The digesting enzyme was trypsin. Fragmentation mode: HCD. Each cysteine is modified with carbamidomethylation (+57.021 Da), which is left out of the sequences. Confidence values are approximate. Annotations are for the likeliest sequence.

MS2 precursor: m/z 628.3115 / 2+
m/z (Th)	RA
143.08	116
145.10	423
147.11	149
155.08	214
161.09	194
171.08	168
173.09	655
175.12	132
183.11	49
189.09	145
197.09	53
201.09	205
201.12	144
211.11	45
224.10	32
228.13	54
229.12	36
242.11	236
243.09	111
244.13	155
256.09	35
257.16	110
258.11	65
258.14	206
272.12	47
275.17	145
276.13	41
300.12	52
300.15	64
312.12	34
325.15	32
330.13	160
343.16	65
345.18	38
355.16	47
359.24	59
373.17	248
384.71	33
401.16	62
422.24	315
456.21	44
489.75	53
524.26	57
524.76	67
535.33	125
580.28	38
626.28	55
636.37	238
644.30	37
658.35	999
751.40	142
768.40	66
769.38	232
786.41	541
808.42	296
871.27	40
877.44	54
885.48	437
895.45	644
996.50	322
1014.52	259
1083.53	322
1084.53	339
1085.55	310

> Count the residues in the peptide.
Peptide length = 12 residues.

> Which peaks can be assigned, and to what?
145.10 = a2; 147.11 = y1; 155.08 = b2-H2O; 161.09 = int. TS-CO; 171.08 = int. TS-H2O; 173.09 = b2; 189.09 = int. TS; 242.11 = b3-H2O; 257.16 = y2-H2O; 258.14 = y2-NH3; 275.17 = y2; 276.13 = int. FQ; 343.16 = b4-H2O; 422.24 = y3; 489.75 = y9-H2O^2; 535.33 = y4; 636.37 = y5; 751.40 = y6; 808.42 = y7; 877.44 = y8-H2O; 895.45 = y8; 996.50 = y9; 1083.53 = y10; 1084.53 = y10 isotope

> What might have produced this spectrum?
ATSTSGDTLFQK
How sure: 99%